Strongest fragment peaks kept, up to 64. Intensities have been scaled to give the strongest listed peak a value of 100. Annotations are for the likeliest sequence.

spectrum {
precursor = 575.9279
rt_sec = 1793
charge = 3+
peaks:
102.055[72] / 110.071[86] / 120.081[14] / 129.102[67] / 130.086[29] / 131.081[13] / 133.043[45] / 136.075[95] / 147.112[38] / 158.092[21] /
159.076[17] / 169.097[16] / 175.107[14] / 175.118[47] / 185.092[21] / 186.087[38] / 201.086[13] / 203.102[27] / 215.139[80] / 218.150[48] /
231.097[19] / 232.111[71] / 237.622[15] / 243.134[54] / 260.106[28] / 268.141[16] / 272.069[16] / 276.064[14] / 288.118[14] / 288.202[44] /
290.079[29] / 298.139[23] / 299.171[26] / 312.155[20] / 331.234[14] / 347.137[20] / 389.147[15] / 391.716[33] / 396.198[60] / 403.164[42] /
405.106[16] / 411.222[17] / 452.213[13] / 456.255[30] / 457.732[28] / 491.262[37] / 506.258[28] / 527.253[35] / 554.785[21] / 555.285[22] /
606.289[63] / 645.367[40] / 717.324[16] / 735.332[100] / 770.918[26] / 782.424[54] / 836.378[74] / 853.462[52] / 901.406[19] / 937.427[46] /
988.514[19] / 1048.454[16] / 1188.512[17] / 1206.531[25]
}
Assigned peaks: y1 (147.11), y2 (218.15), y3 (331.23), y4 (491.26), y5 (606.29), y6 (735.33), y7 (836.38), y8 (937.43), b2 (243.13), b3 (403.16), y1-H2O (129.10), y1-NH3 (130.09), y4-NH3²⁺ (237.62), y6-H2O (717.32), y9-H2O (1048.45), y11-H2O (1206.53), a2 (215.14), int SAE (288.12), int C[Carbamidomethyl]VS (347.14), int EC[Carbamidomethyl]V (389.15), int EDC[Carbamidomethyl] (405.11), Imm-E (102.06), Imm-C(cam) (133.04)
Top hit: IEC[Carbamidomethyl]VSAETTEDC[Carbamidomethyl]IAK
Confidence in the match: very high
Calculated mass: 1724.7597 Da
Mass error: +1.3 ppm
Explained intensity: 43%
Backbone bonds with an ion: 10 of 14
Protein: Serotransferrin (TF, P02787)
Species: Homo sapiens
Order not shown by the fragments: I1-E2, V4-E7

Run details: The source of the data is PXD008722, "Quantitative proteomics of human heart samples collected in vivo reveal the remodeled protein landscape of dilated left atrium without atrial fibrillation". The material is from Homo sapiens. Digestion: trypsin. Spectra were acquired by HCD fragmentation; the instrument was Q Exactive.